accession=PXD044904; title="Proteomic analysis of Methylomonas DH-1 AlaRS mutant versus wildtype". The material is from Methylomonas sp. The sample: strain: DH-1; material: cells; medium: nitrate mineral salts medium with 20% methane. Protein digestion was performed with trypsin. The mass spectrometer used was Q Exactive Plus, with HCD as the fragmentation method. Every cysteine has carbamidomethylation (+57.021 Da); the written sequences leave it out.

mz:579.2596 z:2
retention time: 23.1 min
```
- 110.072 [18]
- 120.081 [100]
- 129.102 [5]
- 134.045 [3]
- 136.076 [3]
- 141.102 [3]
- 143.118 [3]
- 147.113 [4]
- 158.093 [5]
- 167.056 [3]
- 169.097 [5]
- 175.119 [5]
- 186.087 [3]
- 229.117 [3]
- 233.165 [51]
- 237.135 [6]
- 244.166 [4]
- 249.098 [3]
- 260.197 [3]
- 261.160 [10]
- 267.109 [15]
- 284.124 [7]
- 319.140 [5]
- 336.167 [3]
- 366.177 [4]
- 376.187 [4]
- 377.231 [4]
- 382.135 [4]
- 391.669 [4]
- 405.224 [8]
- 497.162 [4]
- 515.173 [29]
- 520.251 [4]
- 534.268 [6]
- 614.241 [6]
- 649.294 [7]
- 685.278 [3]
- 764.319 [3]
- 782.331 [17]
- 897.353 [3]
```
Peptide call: FLDPAVHEDD (prob. 0.99)
PTMs: none
Mass error: +0.8 ppm
Bond coverage: 6 of 9
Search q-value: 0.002
Observed mass: 1156.505 Da
Specificity: one end was not made by the enzyme
Stretches of unproven order: F1-L2, H7-D9
Matched peaks:
mz,ion
120.081,F immonium
233.165,a2
515.173,y4
110.072,H immonium
782.331,y7
267.109,int HE
261.160,b2
405.224,int PAVH
284.124,int DPA
649.294,int PAVHED
237.135,int VH
534.268,int PAVHE
614.241,y5
169.097,int PA
382.135,int HED
391.669,y7²⁺
497.162,y4-H2O
376.187,b3
366.177,int VHE
685.278,y6
249.098,int HE-H2O
897.353,y8
764.319,y7-H2O
141.102,int PA-CO
229.117,int LD
134.045,y1